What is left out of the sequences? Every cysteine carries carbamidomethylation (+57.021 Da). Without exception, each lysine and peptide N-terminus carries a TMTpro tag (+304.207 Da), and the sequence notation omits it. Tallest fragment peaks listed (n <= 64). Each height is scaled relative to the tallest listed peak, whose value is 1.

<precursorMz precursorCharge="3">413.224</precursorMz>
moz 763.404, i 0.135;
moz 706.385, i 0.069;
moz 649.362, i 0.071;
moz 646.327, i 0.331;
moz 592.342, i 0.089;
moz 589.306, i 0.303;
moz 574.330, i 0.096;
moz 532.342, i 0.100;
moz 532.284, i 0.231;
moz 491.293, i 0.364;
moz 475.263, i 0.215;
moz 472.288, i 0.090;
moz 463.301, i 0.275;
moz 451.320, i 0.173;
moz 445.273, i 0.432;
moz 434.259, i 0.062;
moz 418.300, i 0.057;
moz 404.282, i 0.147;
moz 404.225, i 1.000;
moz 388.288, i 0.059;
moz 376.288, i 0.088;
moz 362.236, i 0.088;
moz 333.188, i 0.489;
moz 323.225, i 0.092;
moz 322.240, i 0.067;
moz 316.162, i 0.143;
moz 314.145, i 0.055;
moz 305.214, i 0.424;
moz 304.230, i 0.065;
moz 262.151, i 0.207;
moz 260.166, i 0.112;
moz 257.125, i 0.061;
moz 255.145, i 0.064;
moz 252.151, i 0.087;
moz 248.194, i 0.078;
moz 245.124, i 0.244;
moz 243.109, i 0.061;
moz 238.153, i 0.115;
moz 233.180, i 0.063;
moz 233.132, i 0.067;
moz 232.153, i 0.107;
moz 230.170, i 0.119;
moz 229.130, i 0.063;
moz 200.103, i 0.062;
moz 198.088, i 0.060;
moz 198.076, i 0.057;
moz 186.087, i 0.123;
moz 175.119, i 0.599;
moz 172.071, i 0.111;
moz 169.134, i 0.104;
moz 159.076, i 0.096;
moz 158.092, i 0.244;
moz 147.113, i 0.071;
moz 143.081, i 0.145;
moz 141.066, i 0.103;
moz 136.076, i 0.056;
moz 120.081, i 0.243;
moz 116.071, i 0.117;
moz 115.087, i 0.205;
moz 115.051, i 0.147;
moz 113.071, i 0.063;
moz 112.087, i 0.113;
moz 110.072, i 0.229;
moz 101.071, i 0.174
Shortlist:
1. WTGGGAAASR - 99%
Bond coverage: 9 of 9 | Measured neutral mass: 1236.650 Da
Assignments: 112.087: immonium R-NH3, 115.051: internal-GG, 115.087: internal-AA-CO, 141.066: internal-TG-H2O, 143.081: internal-AA, 158.092: y1-NH3, 159.076: internal-TG, 172.071: internal-GGG, 175.119: y1, 186.087: internal-GGA, 200.103: internal-GAA, 229.130: y5-H2O++, 243.109: internal-GGGA, 245.124: y2-NH3, 257.125: internal-GGAA, 262.151: y2, 305.214: whole tag, 316.162: y3-NH3, 333.188: y3, 404.225: y4, 463.301: a1, 475.263: y5, 491.293: b1, 532.284: y6, 574.330: b2-H2O, 589.306: y7, 592.342: b2, 646.327: y8, 649.362: b3, 706.385: b4, 763.404: b5

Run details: Source organism: Homo sapiens. Conditions of this sample: strain: PC3; fraction: 12. Enzyme: trypsin. Acquisition: HCD on Q Exactive.